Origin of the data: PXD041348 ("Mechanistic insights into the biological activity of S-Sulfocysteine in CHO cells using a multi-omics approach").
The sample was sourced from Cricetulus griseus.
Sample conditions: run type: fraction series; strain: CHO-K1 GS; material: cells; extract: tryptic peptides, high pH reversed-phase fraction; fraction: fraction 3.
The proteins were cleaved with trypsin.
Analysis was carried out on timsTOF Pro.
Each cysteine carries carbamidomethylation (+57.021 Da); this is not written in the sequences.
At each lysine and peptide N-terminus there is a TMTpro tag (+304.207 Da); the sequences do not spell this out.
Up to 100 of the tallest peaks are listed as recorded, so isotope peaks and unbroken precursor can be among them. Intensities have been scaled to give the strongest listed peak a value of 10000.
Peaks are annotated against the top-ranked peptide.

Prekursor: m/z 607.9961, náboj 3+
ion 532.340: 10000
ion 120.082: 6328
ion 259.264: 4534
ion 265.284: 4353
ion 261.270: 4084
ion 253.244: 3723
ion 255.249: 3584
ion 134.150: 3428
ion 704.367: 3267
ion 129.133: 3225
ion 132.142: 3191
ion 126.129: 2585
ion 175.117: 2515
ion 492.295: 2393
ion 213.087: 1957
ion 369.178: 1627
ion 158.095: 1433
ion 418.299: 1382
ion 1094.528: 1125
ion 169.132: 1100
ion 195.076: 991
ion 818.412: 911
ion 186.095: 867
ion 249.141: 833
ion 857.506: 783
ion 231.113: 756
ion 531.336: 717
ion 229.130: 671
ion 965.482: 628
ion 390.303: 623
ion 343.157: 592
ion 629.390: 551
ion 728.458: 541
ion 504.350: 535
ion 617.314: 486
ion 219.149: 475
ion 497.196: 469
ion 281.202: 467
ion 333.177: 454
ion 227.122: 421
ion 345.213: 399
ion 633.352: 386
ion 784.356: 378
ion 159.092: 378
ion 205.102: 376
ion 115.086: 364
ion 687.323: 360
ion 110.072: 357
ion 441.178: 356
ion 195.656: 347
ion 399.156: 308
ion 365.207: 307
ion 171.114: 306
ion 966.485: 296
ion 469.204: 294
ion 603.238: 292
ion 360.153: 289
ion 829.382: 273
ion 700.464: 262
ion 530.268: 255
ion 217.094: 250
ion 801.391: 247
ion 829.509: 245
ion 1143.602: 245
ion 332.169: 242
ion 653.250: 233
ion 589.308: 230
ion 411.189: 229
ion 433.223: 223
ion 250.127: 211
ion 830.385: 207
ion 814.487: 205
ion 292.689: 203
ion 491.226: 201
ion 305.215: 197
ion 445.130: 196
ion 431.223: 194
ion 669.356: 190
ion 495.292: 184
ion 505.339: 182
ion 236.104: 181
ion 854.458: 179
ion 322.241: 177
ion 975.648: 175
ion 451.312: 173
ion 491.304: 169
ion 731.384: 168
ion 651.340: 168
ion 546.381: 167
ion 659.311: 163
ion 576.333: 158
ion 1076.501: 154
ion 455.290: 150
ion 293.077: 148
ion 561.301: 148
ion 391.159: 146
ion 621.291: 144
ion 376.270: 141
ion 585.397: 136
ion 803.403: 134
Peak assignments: 175.117 y1, 492.295 y4, 704.367 y6, 818.412 y7, 965.482 y8, 1094.528 y9, 418.299 b1, 532.340 b2, 629.390 b3, 728.458 b4, 857.506 b5, 158.095 y1-NH3, 229.130 y2-NH3, 589.308 y5-H2O, 801.391 y7-NH3, 1076.501 y9-H2O, 390.303 a1, 504.350 a2, 700.464 a4, 829.509 a5, 171.114 internal VA, 213.087 internal PD, 360.153 internal PDF, 391.159 internal EFN, 120.082 imm. F, 305.215 intact tag, 126.129 tag reporter, 129.133 tag reporter, 132.142 tag reporter, 134.150 tag reporter, 966.485 y8 13C
Candidates, best first:
  INPVEFNPDFVAR	very strong
Modifications: only the fixed ones
Formula: C78[13C]7H129N19[15N]2O23
Calculated mass: 1820.9746 Da
Precursor mass error: -4.4 ppm
Intensity explained: 54%
Cleavages seen: 9 of 12
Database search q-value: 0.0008
Observed mass: 1820.966 Da